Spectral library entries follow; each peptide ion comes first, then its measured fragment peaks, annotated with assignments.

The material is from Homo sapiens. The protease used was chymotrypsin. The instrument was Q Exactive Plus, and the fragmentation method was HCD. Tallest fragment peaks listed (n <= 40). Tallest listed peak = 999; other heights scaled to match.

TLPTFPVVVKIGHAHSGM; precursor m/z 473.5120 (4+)
101.071	98	?
110.072	118	imm. H
120.081	200	imm. F
129.102	232	?
143.118	65	int(IG-CO)
150.058	90	y1
157.134	195	?
169.134	105	?
171.113	165	int(IG)
181.097	165	int(PT-H2O)
187.144	999	a2
197.128	129	b2-H2O
199.108	151	int(PT)
215.139	180	b2
221.129	86	?
249.099	115	?
267.109	75	?
296.197	110	int(PVV)
328.166	97	int(PTF-H2O)
346.176	73	int(PTF)
431.171	71	y4
444.580	66	y13+++
518.770	66	y10++
527.647	220	?
542.294	61	b5-H2O
559.819	157	?
564.658	175	?
568.305	92	y11++
570.660	67	?
608.357	79	?
616.363	143	?
666.367	172	y13++
672.903	328	?
696.287	119	y7
722.438	355	?
740.404	57	?
790.965	88	?
809.371	91	y8
937.466	85	y9
1036.536	72	y10
Est. probability: 99%

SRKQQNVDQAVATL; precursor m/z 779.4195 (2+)
110.071	111	?
129.102	153	?
160.043	100	?
173.092	83	?
178.053	999	?
182.081	63	?
210.025	850	?
233.149	159	y2
235.119	159	?
240.135	59	?
262.056	108	?
294.028	58	?
315.130	71	int(DQA)
342.129	64	?
455.079	63	?
465.182	121	?
473.088	81	?
511.269	86	?
542.777	73	b9++
564.299	124	?
569.290	70	b10-H2O++
569.786	128	b10-NH3++
578.296	351	b10++
605.307	91	?
613.823	223	?
619.316	61	b11-NH3++
627.832	176	b11++
636.369	68	?
654.835	58	b12-NH3++
663.346	151	b12++
689.381	181	?
713.875	69	b13++
770.417	78	parent-H2O++
770.915	95	parent-H2O++ 13C
841.461	69	b7
891.423	97	?
900.433	121	?
956.493	130	b8
1155.582	99	b10
1254.652	103	b11
Est. probability: 99%